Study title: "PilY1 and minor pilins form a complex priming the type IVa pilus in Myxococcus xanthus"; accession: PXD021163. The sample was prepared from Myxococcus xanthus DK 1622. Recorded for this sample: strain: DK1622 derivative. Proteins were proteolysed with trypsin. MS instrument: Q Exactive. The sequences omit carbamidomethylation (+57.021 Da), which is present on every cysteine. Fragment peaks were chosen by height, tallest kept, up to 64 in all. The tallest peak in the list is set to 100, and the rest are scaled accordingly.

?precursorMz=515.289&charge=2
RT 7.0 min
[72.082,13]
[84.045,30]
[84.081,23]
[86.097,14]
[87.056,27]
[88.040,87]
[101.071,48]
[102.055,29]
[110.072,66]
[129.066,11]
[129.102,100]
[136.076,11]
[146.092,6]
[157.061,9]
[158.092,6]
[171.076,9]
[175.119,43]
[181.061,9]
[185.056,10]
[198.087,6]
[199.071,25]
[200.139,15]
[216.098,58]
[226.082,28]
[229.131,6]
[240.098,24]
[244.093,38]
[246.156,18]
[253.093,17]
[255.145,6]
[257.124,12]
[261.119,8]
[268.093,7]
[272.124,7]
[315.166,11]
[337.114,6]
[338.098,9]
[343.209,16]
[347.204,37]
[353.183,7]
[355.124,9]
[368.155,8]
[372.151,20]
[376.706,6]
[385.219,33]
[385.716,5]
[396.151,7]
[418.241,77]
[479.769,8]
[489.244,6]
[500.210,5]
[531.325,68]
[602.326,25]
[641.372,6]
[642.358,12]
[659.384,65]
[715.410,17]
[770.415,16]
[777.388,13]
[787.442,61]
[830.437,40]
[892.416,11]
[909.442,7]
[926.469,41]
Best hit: AKDLSGPSVR [good]
Formula: C43H76N14O15
Cleavages seen: 5 of 9
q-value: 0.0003
Protein: Branched chain amino acid ABC transporter, periplasmic amino acid-binding protein (MXAN_6665, Q1CXU1)
Location: 346-355
Neutral mass: 1028.563 Da
Labelled peaks: 175.119 = y1 | 602.326 = y6 | 715.410 = y7 | 830.437 = y8 | 479.769 = y9(2+) | 200.139 = b2 | 315.166 = b3 | 158.092 = y1-17 | 343.209 = y3-18 | 72.082 = Imm-V | 84.081 = Imm-K-17 | 86.097 = Imm-L/I | 88.040 = Imm-D
Likely interfering peptide: NEQQLATAR (2+), giving 244.093 = b2 | 246.156 = y2 | 347.204 = y3 | 372.151 = b3 | 418.241 = y4 | 500.210 = b4 | 531.325 = y5 | 659.384 = y6 | 787.442 = y7